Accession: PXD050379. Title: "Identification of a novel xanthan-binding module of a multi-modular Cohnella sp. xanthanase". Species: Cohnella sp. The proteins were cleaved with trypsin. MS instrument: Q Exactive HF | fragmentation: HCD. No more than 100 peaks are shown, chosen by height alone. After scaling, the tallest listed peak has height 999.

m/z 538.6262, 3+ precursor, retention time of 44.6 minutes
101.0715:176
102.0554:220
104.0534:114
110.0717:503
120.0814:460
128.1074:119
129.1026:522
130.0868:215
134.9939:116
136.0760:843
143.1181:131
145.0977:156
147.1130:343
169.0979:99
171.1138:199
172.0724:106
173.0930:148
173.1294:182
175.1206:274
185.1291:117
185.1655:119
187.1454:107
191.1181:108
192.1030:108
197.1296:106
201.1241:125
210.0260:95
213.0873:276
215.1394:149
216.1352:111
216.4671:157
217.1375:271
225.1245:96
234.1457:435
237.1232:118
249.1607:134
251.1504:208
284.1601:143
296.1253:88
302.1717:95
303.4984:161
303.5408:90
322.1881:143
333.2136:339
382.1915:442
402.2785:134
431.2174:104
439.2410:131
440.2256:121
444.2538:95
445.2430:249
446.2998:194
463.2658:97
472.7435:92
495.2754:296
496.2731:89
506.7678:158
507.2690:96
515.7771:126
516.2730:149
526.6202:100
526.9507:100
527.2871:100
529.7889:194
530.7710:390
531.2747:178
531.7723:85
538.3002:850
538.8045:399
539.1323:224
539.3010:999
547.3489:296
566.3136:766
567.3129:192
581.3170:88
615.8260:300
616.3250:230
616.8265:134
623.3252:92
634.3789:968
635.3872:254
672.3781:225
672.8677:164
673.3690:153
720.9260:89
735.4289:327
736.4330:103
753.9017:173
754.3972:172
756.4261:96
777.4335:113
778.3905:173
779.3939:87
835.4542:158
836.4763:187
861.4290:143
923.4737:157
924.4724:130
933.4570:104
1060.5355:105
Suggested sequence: MIHLAPDTTSTIVSK, 99%
Mods: none
Monoisotopic mass: 1612.8494 Da
Intensity explained: 39%
Bond coverage: 11 of 14
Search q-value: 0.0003
Protein: Fe-S cluster assembly protein SufB (sufB, A0ABT6TD87)
Order not fixed by the main ion series: M1-H3, P6-D7
Peak labels: 634.3789 [y6] | 566.3136 [b5] | 129.1026 [y1-H2O] | 110.0717 [H immonium] | 382.1915 [b3] | 234.1457 [y2] | 147.1130 [y1] | 333.2136 [y3] | 735.4289 [y7] | 547.3489 [y5] | 495.2754 [b4] | 217.1375 [a2] | 635.3872 [y6 isotope] | 130.0868 [y1-NH3] | 446.2998 [y4] | 567.3129 [b5 isotope] | 836.4763 [y8] | 778.3905 [b7] | 516.2730 [y10-NH3^2] | 215.1394 [y4-NH3^2] | 284.1601 [int STI-H2O] | 322.1881 [int HLA] | 861.4290 [b8-H2O] | 515.7771 [y10-H2O^2] | 440.2256 [b8^2] | 104.0534 [M immonium] | 216.1352 [y2-H2O] | 431.2174 [b8-H2O^2] | 736.4330 [y7 isotope] | 302.1717 [int STI] | 779.3939 [b7 isotope]